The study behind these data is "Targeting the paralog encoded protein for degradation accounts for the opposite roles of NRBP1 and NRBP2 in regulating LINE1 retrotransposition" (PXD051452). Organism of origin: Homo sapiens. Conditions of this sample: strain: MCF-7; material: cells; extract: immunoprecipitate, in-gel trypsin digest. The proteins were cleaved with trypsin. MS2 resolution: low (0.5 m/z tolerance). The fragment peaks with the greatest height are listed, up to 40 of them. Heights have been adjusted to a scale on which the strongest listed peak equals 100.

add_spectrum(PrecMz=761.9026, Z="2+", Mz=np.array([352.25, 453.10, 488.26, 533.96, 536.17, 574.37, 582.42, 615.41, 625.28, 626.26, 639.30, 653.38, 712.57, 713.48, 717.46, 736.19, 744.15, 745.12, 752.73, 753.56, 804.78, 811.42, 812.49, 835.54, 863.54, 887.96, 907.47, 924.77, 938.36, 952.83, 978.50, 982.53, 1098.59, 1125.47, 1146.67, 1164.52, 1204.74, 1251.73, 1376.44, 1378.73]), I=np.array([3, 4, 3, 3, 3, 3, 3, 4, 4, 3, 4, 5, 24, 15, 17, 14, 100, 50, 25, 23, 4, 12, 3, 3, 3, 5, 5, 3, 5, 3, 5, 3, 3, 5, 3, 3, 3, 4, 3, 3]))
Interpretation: [+42.0106]-QTAQQIVSHVQNK
Est. probability: 0.85
Competing matches: n/a
Monoisotopic mass: 1521.7900 Da
Error: +0.5 ppm
Bond coverage: 3 of 12
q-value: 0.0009
Neutral mass: 1521.791 Da
Peaks accounted for: 453.10 [b4-H2O], 488.26 [y4], 625.28 [y5], 712.57 [y6 or b6], 752.73 [parent-H2O++], 811.42 [y7 or b7], 907.47 [y8-NH3], 1251.73 [y11]